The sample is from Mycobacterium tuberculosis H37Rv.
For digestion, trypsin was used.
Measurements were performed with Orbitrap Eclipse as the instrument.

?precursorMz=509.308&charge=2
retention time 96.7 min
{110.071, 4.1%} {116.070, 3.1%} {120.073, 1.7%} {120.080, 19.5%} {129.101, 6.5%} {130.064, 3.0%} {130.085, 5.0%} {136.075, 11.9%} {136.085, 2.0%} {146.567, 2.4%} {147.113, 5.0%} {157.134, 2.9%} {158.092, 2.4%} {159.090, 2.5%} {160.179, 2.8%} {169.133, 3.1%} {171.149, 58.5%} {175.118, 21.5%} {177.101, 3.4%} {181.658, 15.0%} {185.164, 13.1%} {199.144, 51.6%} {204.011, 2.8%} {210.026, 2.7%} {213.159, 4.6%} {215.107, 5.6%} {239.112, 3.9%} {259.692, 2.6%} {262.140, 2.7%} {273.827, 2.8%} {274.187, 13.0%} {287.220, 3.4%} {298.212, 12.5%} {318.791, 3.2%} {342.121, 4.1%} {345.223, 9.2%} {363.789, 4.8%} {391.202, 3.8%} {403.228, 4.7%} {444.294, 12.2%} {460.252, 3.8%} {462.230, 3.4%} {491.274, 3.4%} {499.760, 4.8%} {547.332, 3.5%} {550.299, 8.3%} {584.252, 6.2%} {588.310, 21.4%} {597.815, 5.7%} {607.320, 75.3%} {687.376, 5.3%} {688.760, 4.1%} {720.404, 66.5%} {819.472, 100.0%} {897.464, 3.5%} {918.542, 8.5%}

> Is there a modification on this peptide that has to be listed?
No, there is none to report.

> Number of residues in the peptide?
A total of 9 residues.

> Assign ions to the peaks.
175.118 y1 | 274.187 y2 | 403.228 y3 | 550.299 y4 | 607.320 y5 | 720.404 y6 | 819.472 y7 | 918.542 y8 | 199.144 b2 | 298.212 b3 | 158.092 y1-17 | 171.149 a2 | 185.164 int(VL-28) | 213.159 int(VL) | 120.080 imm F

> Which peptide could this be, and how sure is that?
VVVLGFEVR
Match probability: 0.99

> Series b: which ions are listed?
b2 and b3.